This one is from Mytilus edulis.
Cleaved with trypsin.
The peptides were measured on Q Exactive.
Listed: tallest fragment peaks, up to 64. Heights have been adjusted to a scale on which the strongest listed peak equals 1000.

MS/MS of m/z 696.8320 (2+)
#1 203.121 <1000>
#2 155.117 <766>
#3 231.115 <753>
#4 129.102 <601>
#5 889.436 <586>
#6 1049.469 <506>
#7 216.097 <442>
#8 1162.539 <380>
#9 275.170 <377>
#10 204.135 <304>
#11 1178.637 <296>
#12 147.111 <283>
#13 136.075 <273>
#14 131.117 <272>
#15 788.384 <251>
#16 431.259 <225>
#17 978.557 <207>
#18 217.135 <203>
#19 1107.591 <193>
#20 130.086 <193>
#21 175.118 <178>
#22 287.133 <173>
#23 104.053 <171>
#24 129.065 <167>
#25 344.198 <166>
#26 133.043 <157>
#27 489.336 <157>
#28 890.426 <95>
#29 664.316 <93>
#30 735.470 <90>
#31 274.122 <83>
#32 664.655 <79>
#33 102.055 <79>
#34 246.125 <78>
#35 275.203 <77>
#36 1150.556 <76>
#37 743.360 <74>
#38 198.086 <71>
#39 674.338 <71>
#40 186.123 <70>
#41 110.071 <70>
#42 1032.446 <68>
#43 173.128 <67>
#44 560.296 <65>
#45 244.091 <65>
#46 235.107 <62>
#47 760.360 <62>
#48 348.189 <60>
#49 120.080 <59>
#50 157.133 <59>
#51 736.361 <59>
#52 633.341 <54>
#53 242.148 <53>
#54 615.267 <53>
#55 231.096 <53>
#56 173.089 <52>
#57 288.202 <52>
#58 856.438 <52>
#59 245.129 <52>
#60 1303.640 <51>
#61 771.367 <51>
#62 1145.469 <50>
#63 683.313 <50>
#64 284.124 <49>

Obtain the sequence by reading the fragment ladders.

The precursor's neutral mass is 1391.649 Da, given m/z 696.8320 and charge 2+.

The y-ion series, read from the C-terminus, with a start of 19.018 (water plus a proton):
y1 147.111: +128.093 = K
y2 204.135: +57.024 = G
y3 275.170: +71.035 = A
y ion 431.259: +156.089 = a gap that may be R, or G + V (this step gives no order)
y ion 560.296: +129.037 = E
y ion 674.338: +114.042 = N
y ion 788.384: +114.046 = N
y ion 889.436: +101.052 = T
y ion 1049.469: +160.033 = C(+57.02)
y ion 1162.539: +113.070 = L/I
Remainder from the last y ion to MH+: 230.12 = a gap that may be M + V (this step gives no order)

b ions: N-terminus first, starting mass one proton (1.007):
b2 231.115: +230.108 = a gap that may be E + T, or M + V (this step gives no order)
b3 344.198: +113.083 = L/I

These singly charged ions give only part of the sequence: [230.108]LC(+57.02)TNNE[156.089]AGK. L = Leu or Ile.

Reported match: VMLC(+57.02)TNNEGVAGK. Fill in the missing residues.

230.108 Da is VM, whose residues add up to 230.109.
156.089 Da is GV, whose residues add up to 156.090.
Peptide mass: 1391.654 Da (calculated).

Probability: 99%
Peak labels:
203.121 a2
231.115 b2
129.102 y1-H2O
889.436 y9
1049.469 y10
1162.539 y11
275.170 y3
204.135 y2
147.111 y1
788.384 y8
431.259 y5
217.135 internal-ML-CO
130.086 y1-NH3
104.053 immonium M
129.065 internal-AG
344.198 b3
133.043 immonium C(cam)
274.122 internal-LC(+57.02)
102.055 immonium E
246.125 internal-LC(+57.02)-CO
674.338 y7
186.123 y2-H2O
1032.446 y10-NH3
560.296 y6
244.091 internal-NE
245.129 internal-ML
771.367 y8-NH3
Another precursor seems to contribute: TNAENEFVTIKK (2+, m/z 697.37): b2 216.097, b3 287.133, y4 489.336, y6 735.470, y8 978.557, y10 1178.637